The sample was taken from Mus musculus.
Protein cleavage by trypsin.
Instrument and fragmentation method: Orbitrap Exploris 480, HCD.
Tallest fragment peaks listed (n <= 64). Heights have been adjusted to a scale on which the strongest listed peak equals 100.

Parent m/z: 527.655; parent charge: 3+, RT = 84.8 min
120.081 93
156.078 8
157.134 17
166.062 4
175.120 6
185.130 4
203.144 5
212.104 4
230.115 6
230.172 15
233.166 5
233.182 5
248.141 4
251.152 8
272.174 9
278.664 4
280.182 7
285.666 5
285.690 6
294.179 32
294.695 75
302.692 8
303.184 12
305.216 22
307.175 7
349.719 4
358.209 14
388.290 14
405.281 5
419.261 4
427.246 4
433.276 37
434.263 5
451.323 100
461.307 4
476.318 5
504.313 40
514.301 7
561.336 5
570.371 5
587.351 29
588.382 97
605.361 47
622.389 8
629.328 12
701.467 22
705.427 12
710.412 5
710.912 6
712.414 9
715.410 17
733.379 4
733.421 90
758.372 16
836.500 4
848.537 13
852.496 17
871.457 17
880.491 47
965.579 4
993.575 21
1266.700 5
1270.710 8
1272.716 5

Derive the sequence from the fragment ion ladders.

Converting the precursor at m/z 527.655 (3+) to neutral mass gives 1579.943 Da.

y series, C-terminal residue first, counted from water plus a proton (19.018):
y1 451.323: +432.305 = K(+304.21)
y2 588.382: +137.059 = H
y3 701.467: +113.085 = L/I
y4 848.537: +147.070 = F
Going from the last y ion to the whole peptide (MH+): 732.41 = a gap (residues unknown)

b fragments, read from the N-terminus, starting with one proton (1.007):
b1 433.276: +432.269 = Q with the terminal +304.21
b2 504.313: +71.037 = A
b3 605.361: +101.048 = T
b4 733.421: +128.060 = Q
b5 880.491: +147.070 = F
b6 993.575: +113.084 = L/I
Step from the last b ion to MH+ less water: 569.36 = a mass that would fit H + K(+304.21)

Matched peptide: (tmtpro)-QATQFLHK(tmtpro). Calculated mass: 1579.933 Da. The steps do not tell L from I, so the letters chosen there are not shown by the ladders.

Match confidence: confident, 99%
Annotation: 120.081 -> Imm-F; 212.104 -> internal-TQ-H2O; 230.115 -> internal-TQ; 251.152 -> internal-LH; 294.695 -> y2++; 305.216 -> cleaved tag; 405.281 -> a1; 433.276 -> b1; 451.323 -> y1; 476.318 -> a2; 504.313 -> b2; 570.371 -> y2-H2O; 587.351 -> b3-H2O; 588.382 -> y2; 605.361 -> b3; 701.467 -> y3; 705.427 -> a4; 715.410 -> b4-H2O; 733.421 -> b4; 848.537 -> y4; 852.496 -> a5; 880.491 -> b5; 965.579 -> a6; 993.575 -> b6